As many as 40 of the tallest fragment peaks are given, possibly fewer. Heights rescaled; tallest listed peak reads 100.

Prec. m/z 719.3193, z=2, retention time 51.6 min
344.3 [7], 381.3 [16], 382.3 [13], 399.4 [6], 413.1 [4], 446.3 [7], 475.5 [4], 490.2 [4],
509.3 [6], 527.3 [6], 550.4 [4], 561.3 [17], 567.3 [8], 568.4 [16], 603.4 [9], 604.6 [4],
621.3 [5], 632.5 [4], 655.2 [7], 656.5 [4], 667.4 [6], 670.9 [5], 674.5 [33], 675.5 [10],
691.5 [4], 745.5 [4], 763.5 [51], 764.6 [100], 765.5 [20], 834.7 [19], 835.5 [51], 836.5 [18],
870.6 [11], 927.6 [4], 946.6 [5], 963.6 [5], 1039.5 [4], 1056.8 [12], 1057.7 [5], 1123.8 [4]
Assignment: IDDMQAPVGEPQ[Deamidated]H 0.90
Modified residues: deamidation on Q12
Calculated mass: 1436.6242 Da
Precursor mass error: -0.1 ppm
Cleavages seen: 8 of 12
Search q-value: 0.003
Stretches of unproven order: I1-D3, P11-H13
Fragment assignments: 344.3 b3, 550.4 y5-H2O, 568.4 y5, 603.4 b5, 604.6 b5+i, 656.5 b6-H2O, 667.4 y6, 674.5 b6, 675.5 b6+i, 764.6 y7, 765.5 y7+i, 835.5 y8, 836.5 y8+i, 870.6 b8, 927.6 b9, 946.6 y9-NH3, 963.6 y9, 1039.5 b10-NH3, 1056.8 b10, 1057.7 b10+i

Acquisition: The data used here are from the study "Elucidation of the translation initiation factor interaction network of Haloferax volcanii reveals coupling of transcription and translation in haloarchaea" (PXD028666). Sampled organism(s): Haloferax volcanii. Sample details: material: cytoplasmic extract, nickel affinity eluate; extract: His6-tag co-affinity isolation, tryptic digest. Protease: trypsin. The fragmentation method was CID, and the measurements were made on LTQ Orbitrap Velos. MS2 resolution: low (0.5 m/z tolerance).